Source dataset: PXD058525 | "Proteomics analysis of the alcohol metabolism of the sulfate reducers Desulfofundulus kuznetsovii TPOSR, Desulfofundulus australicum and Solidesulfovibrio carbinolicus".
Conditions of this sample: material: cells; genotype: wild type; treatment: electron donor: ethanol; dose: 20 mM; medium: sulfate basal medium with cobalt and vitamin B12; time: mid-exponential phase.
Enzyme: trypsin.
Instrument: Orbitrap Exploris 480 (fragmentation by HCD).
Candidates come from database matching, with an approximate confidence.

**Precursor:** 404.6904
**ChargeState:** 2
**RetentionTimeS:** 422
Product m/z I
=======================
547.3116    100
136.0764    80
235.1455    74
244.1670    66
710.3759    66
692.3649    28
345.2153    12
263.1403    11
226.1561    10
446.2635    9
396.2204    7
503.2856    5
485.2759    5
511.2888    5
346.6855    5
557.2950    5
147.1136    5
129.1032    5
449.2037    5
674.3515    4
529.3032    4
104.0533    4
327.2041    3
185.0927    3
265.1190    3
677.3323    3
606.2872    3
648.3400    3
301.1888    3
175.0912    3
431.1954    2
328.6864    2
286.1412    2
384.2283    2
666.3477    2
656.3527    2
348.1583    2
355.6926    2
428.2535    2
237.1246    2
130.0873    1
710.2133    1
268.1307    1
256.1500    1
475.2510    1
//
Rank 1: MAMAQEK, 0.90
Modifications: none | Molecular formula: C32H57N9O11S2 | Explained intensity: 4% | Bonds covered: 4 of 6 | From protein: Tol-pal system protein YbgF (ygbF, A0A4P6HZ13) | Protein positions: 385-391 | Neutral mass: 807.366 Da | Residues the ladder does not order: A4-E6
Annotation: 104.0533 imm. M | 129.1032 y1-18 | 130.0873 y1-17 | 147.1136 y1 | 175.0912 a2 | 475.2510 y4 | 606.2872 y5 | 677.3323 y6